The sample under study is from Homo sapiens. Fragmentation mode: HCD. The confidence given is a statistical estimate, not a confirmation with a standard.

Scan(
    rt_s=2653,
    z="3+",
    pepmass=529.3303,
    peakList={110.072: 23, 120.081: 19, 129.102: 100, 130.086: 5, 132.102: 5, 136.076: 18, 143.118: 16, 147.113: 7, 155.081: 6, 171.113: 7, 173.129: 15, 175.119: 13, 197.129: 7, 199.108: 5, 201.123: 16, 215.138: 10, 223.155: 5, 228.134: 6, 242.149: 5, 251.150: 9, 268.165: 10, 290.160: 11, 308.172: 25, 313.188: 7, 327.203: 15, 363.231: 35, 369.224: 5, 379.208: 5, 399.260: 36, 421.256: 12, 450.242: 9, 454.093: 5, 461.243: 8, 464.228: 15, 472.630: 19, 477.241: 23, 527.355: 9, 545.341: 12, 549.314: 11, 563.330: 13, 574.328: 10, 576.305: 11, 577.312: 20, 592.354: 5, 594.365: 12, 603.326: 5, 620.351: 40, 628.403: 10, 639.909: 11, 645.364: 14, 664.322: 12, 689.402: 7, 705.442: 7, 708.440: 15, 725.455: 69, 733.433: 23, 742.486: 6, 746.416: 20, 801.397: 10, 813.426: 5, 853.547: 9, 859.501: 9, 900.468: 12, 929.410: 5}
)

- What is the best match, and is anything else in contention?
  GLHLQALKPTKPGLL (firm)

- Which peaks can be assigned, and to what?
  110.072 imm. H, 132.102 y1, 143.118 a2, 155.081 internal-PG, 171.113 b2, 199.108 internal-PT, 223.155 internal-LH-CO, 242.149 internal-LQ, 251.150 internal-LH, 268.165 internal-PGL, 290.160 b3-H2O, 308.172 b3, 313.188 internal-LQA, 327.203 internal-KPT, 363.231 y7²⁺, 379.208 internal-HLQ, 399.260 y4, 421.256 b4, 450.242 internal-HLQA, 472.630 y13³⁺, 527.355 y5, 549.314 b5, 592.354 a6, 594.365 b11²⁺, 603.326 b6-NH3, 620.351 b6, 628.403 y6, 639.909 y12²⁺, 705.442 a7, 708.440 y13²⁺, 725.455 y7, 733.433 b7, 853.547 y8